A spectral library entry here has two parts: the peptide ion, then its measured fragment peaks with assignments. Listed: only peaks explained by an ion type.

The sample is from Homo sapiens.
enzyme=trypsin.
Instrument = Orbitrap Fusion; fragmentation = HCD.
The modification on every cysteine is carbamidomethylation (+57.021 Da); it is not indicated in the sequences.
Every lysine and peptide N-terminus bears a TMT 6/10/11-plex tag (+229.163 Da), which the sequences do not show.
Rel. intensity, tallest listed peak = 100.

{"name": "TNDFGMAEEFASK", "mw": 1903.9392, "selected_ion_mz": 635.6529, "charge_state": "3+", "ions": [[120.080, 98, "F immonium"], [230.170, 87, "cleaved tag"], [376.275, 100, "y1"], [534.344, 34, "y3"], [560.287, 23, "b3"], [681.411, 16, "y4"], [764.376, 63, "b5"], [810.452, 13, "y5"], [867.421, 13, "a6"], [895.418, 32, "b6"]]}
Match probability: 0.99